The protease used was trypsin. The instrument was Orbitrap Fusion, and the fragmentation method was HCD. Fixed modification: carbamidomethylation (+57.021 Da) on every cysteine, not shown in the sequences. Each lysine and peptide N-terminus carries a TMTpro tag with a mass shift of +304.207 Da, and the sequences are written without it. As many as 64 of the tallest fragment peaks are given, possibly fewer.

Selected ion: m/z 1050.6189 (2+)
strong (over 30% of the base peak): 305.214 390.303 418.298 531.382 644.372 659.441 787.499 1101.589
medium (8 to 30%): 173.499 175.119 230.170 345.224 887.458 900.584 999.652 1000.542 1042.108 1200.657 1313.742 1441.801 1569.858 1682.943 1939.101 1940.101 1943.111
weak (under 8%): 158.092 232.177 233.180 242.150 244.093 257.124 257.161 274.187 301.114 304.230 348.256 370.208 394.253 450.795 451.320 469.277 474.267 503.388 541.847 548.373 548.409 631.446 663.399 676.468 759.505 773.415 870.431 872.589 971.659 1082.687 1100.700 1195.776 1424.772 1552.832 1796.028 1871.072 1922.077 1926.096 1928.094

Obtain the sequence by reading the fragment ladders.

Precursor m/z = 1050.6189, charge = 2+, neutral mass = 2099.223 Da.

The y ladder begins at 19.018 (water plus a proton) and is read from the C-terminus:
y1 175.119: +156.101 = R
y2 274.187: +99.068 = V
y3 345.224: +71.037 = A
y4 474.267: +129.043 = E
y6 644.372: +170.105 = tentatively A + V, or G + L/I, order unknown
y7 773.415: +129.043 = E
y8 887.458: +114.043 = N
y9 1000.542: +113.084 = L/I
y10 1101.589: +101.047 = T
y11 1200.657: +99.068 = V
y12 1313.742: +113.085 = L/I
y13 1441.801: +128.059 = Q
y14 1569.858: +128.057 = Q
y15 1682.943: +113.085 = L/I
From the last y ion to the whole peptide (MH+): 417.29 = L/I with the terminal +304.21

b-ion series, N-terminus onward, starting at 1.007 (a proton):
b1 418.298: +417.291 = L/I with the terminal +304.21
b2 531.382: +113.084 = L/I
b3 659.441: +128.059 = Q
b4 787.499: +128.058 = Q
b5 900.584: +113.085 = L/I
b6 999.652: +99.068 = V
b7 1100.700: +101.048 = T

Together the steps give LLQQLVTLNE{170.105}EAVR, with each open stretch written as its mass. I and L are not distinguished.

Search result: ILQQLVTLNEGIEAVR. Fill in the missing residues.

GI weighs 170.106, for the gap of 170.105.
Peptide mass: 2099.227 Da (calculated).

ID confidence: confident, 99%
Labelled peaks: 158.092 [y(1)-NH3+], 175.119 [y(1)+], 242.150 [LQ internal], 244.093 [NE internal], 257.124 [QQ internal], 257.161 [y(2)-NH3+], 274.187 [y(2)+], 301.114 [NEG internal], 305.214 [tag ion], 345.224 [y(3)+], 370.208 [LQQ internal], 390.303 [a(1)+], 418.298 [b(1)+], 469.277 [QQLV internal], 474.267 [y(4)+], 503.388 [a(2)+], 531.382 [b(2)+], 631.446 [a(3)+], 644.372 [y(6)+], 659.441 [b(3)+], 759.505 [a(4)+], 773.415 [y(7)+], 787.499 [b(4)+], 870.431 [y(8)-NH3+], 872.589 [a(5)+], 887.458 [y(8)+], 900.584 [b(5)+], 971.659 [a(6)+], 999.652 [b(6)+], 1000.542 [y(9)+], 1042.108 [p-NH3++], 1082.687 [b(7)-H2O+], 1100.700 [b(7)+], 1101.589 [y(10)+], 1195.776 [b(8)-H2O+], 1200.657 [y(11)+], 1313.742 [y(12)+], 1424.772 [y(13)-NH3+], 1441.801 [y(13)+], 1552.832 [y(14)-NH3+], 1569.858 [y(14)+], 1682.943 [y(15)+]